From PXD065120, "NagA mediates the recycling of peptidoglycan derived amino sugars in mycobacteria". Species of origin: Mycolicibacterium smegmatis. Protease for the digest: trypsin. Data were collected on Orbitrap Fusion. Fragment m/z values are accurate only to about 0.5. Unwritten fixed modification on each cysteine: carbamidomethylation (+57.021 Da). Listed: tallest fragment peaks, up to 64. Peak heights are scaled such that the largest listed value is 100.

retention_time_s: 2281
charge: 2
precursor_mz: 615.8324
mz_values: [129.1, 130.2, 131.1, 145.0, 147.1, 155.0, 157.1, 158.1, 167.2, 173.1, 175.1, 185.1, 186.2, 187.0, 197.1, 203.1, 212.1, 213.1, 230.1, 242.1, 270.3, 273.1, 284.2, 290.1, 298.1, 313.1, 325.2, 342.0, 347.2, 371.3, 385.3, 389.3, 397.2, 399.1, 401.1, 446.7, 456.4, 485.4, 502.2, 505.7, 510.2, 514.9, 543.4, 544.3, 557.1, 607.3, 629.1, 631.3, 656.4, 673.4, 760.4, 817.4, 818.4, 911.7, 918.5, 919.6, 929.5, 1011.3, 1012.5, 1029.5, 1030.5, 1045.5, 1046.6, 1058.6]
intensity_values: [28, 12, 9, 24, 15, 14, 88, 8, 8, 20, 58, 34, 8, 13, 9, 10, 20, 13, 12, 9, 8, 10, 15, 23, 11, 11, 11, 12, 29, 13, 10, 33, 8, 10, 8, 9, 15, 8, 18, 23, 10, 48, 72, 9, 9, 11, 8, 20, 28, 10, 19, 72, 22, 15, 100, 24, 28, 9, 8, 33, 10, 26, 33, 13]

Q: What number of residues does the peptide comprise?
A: Residues: 12.

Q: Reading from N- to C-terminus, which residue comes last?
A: K (lysine).

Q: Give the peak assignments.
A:
147.1 → y1
347.2 → y3
543.4 → y5
656.4 → y6
929.5 → y9
1058.6 → y10
173.1 → b2
129.1 → y1-H2O
155.0 → b2-H2O
284.2 → b3-H2O
145.0 → a2
544.3 → y5 isotope

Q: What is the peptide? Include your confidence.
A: ATEGTDIPVTVK
Reliability: 99%

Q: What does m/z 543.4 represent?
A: Assignment for m/z 543.4: y5, i.e. the last 5 residues (PVTVK), charge 1+.

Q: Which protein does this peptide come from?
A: tRNA-dihydrouridine synthase (MSMEG_5774, A0R4B5), residues 151 to 162.

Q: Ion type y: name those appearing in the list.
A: y1, y3, y5, y6, y9 and y10.

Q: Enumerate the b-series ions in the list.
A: b2.